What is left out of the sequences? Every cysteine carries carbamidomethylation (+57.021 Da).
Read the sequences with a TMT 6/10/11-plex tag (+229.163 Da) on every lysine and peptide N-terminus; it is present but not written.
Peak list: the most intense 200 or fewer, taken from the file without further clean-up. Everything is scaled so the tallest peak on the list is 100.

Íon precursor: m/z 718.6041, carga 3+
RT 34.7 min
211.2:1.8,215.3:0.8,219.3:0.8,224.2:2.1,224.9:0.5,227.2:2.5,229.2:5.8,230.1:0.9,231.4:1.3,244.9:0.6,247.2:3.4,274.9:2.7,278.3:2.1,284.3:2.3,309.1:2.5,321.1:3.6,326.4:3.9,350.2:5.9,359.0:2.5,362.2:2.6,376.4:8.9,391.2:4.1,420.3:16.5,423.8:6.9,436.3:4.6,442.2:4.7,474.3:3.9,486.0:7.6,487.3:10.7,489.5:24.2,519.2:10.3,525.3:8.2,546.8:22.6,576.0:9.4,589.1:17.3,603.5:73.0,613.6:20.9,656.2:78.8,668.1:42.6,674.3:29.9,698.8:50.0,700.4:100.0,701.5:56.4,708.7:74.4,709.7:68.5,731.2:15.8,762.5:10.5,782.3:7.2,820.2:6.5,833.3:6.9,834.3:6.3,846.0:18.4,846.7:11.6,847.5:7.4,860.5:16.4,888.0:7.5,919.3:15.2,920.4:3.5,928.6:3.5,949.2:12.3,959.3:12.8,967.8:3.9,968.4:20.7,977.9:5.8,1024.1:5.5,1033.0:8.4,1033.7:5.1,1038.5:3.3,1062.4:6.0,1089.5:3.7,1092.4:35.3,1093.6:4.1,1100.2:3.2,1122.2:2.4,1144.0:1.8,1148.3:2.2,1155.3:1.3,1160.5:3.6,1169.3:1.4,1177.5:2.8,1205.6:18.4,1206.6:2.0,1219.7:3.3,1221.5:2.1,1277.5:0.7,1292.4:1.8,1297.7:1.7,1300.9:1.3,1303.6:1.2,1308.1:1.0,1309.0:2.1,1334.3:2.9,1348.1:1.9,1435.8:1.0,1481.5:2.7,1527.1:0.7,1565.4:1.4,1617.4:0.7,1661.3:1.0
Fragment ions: 603.5 [b9++], 668.1 [b10++], 1092.4 [b8], 489.5 [b7++], 546.8 [b8++], 968.4 [b15++], 1205.6 [b9], 919.3 [b15-H3PO4++], 959.3 [b15-H2O++ or b7-H2O], 949.2 [y8], 487.3 [b3], 1033.0 [b16++], 833.3 [b13-H3PO4++], 820.2 [y7], 1062.4 [y9], 1093.6 [b8 iso1], 391.2 [y4], 1177.5 [y10], 1481.5 [b11], 1206.6 [b9 iso1]
What it could be:
1. AADTEEMDIEM[Oxidation]DS[Phospho]GDEA (prob. 90%)
PTMs: oxidation on M11 and phosphorylation on S13
Molecular formula: C78[13C]4H130N18[15N]O42PS2
Explained intensity: 29%
Bond coverage: 9 of 16
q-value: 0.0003
From protein: Methyl-CpG-binding domain protein 2 (MBD2, Q9UBB5)
Species: Homo sapiens
Residues the ladder does not order: A1-D3, T4-M7, D12-S13, G14-D15

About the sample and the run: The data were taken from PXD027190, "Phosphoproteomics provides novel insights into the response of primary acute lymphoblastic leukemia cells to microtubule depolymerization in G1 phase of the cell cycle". The material is from Homo sapiens. RIPA lysis, FASP trypsin/LysC digestion, TMT10-plex labelling, TiO2 and Fe-NTA phosphopeptide enrichment, basic pH RP fractionation into 18 super-fractions, nanoLC C18, Orbitrap Fusion Lumos SPS-MS3. Recorded for this sample: strain: ALL-5 primary acute lymphoblastic leukemia cells; material: cells (G1 phase, elutriated); health: acute lymphoblastic leukemia; medium: Iscove's Modified Dulbecco's Medium with supplements; extract: phosphopeptide enriched (TiO2 and Fe-NTA). The proteins had been digested by trypsin. Instrument: Orbitrap Fusion Lumos. Fragment tolerance: 0.5 m/z.